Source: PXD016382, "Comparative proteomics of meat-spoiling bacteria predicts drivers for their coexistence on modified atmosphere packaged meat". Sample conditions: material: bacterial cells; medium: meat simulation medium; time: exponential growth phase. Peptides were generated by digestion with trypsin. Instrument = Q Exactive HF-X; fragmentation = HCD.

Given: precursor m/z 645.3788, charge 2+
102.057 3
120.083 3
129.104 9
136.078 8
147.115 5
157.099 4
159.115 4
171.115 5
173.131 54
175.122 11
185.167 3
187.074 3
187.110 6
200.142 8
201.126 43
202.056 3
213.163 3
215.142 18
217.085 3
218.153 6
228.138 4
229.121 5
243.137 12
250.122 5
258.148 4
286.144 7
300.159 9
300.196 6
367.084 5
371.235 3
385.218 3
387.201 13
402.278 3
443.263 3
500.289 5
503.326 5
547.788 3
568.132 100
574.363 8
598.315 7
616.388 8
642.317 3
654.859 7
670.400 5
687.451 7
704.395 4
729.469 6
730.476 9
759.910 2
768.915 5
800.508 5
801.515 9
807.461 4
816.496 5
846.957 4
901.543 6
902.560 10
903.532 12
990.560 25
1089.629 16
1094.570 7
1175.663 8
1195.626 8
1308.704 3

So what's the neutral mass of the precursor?
The neutral mass is 1288.743 Da, from (m/z − 1.00728) × 2.

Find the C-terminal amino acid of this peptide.
K (lysine).

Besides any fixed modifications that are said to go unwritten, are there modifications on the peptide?
No reportable modification.

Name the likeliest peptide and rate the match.
SIVSSELATAIAK - very high

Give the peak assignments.
ion	m/z
y1+	147.12
y2+	218.15
y4+	402.28
y5+	503.33
y6+	574.36
y7+	687.45
y8+	816.50
y9+	903.53
y10+	990.56
y11+	1089.63
b2+	201.13
b3+	300.20
y1-H2O+	129.10
y2-H2O+	200.14
y9-H2O++	443.26
a2+	173.13
imm E	102.06
Likely interfering peptide: IEGVEVLTGTEHGIIPDR, 3+, precursor 645.69. Ions: y1+ 175.12, b2+ 243.14, b3+ 300.16, y4+ 500.29, y6+ 670.40, y7+ 807.46, y10+ 1094.57, y11+ 1195.63, y12+ 1308.70